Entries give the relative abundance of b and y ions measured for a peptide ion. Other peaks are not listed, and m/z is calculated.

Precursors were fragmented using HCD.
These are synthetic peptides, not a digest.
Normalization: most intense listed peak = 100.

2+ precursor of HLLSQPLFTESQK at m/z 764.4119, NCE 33
147.113 / 8 = y1
251.150 / 100 = b2
275.171 / 3 = y2
338.692 / 3 = b6++
362.203 / 16 = y3
364.234 / 17 = b3
395.235 / 2 = b7++
451.266 / 6 = b4
468.769 / 1 = b8++
475.253 / 1 = y8++
491.246 / 8 = y4
519.293 / 2 = b9++
579.325 / 18 = b5
592.294 / 17 = y5
676.378 / 1 = b6
739.362 / 13 = y6
789.462 / 6 = b7
852.446 / 3 = y7
936.530 / 5 = b8
949.499 / 48 = y8
1037.578 / 2 = b9
1077.557 / 4 = y9
1164.589 / 20 = y10
1166.620 / 3 = b10
1253.652 / 2 = b11
1277.674 / 37 = y11
1381.711 / 1 = b12
1390.758 / 9 = y12

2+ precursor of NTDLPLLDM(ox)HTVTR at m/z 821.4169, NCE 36
175.119 / 26 = y1
216.098 / 100 = b2
331.125 / 49 = b3
476.283 / 6 = y4
599.816 / 19 = y10++
613.342 / 9 = y5
760.377 / 10 = y6
875.404 / 10 = y7
988.488 / 10 = y8
1198.625 / 37 = y10

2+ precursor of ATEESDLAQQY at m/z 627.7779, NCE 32
173.092 / 27 = b2
182.081 / 100 = y1
302.135 / 10 = b3
310.140 / 50 = y2
431.177 / 15 = b4
438.198 / 11 = y3
509.235 / 4 = y4
518.209 / 4 = b5
633.236 / 38 = b6
746.320 / 42 = b7
817.357 / 21 = b8
945.416 / 8 = b9
1073.475 / 7 = b10

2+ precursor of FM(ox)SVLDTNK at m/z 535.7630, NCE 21
147.113 / 2 = y1
261.156 / 2 = y2
295.111 / 46 = b2
362.203 / 9 = y3
382.143 / 9 = b3
462.229 / 12 = y8++
477.230 / 11 = y4
481.212 / 7 = b4
590.314 / 21 = y5
594.296 / 2 = b5
689.383 / 11 = y6
709.323 / 6 = b6
776.415 / 100 = y7
810.370 / 1 = b7
923.450 / 6 = y8
924.413 / 2 = b8

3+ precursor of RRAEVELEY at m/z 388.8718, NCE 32
182.081 / 49 = y1
257.148 / 11 = b4++
306.682 / 7 = b5++
371.204 / 100 = b6++
427.746 / 20 = b7++
492.267 / 22 = b8++
612.358 / 2 = b5
741.400 / 10 = b6
854.484 / 1 = b7

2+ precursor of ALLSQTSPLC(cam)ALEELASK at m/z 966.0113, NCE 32
147.113 / 4 = y1
185.128 / 48 = b2
234.145 / 13 = y2
298.213 / 21 = b3
305.182 / 16 = y3
385.245 / 13 = b4
418.266 / 10 = y4
513.303 / 4 = b5
547.309 / 14 = y5
567.297 / 1 = y10++
614.351 / 8 = b6
615.824 / 11 = y11++
659.340 / 5 = y12++
676.351 / 16 = y6
701.383 / 3 = b7
789.435 / 12 = y7
817.409 / 1 = y15++
860.472 / 14 = y8
1020.503 / 21 = y9
1133.587 / 7 = y10
1142.587 / 1 = b11
1230.640 / 100 = y11
1317.672 / 53 = y12
1418.720 / 43 = y13
1546.778 / 6 = y14
1633.810 / 14 = y15
1746.894 / 1 = y16

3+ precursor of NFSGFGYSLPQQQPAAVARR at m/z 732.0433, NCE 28
175.119 / 3 = y1
262.119 / 33 = b2
349.151 / 7 = b3
370.730 / 2 = y7++
406.172 / 2 = b4
553.241 / 2 = b5
562.818 / 1 = y10++
610.262 / 1 = b6
611.344 / 25 = y11++
667.886 / 8 = y12++
711.402 / 24 = y13++
740.453 / 1 = y7
792.934 / 17 = y14++
821.445 / 65 = y15++
894.979 / 20 = y16++
923.490 / 51 = y17++
967.006 / 100 = y18++
1040.540 / 1 = y19++

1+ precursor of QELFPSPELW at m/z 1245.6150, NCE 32
258.108 / 41 = b2
318.181 / 22 = y2
371.193 / 56 = b3
518.261 / 17 = b4
544.277 / 100 = y4
728.361 / 80 = y6
875.430 / 17 = y7

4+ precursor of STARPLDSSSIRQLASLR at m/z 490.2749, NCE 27
175.119 / 1 = y1
189.087 / 9 = b2
208.616 / 1 = b4++
257.143 / 1 = b5++
288.203 / 1 = y2
313.685 / 1 = b6++
348.549 / 1 = y9+++
371.198 / 1 = b7++
375.235 / 2 = y3
377.560 / 1 = y10+++
414.714 / 1 = b8++
416.225 / 2 = b4
422.262 / 1 = y7++
446.272 / 2 = y4
458.230 / 1 = b9++
467.248 / 1 = b13+++
478.804 / 2 = y8++
514.958 / 1 = y14+++
522.320 / 12 = y9++
559.356 / 1 = y5
565.836 / 11 = y10++
566.992 / 8 = y15+++
590.671 / 100 = y16+++
609.352 / 16 = y11++
624.353 / 20 = y17+++
626.362 / 1 = b6
666.865 / 9 = y12++
687.415 / 1 = y6
700.368 / 1 = b13++
723.407 / 1 = y13++
741.389 / 3 = b7
756.910 / 1 = b14++
771.934 / 3 = y14++
828.421 / 1 = b8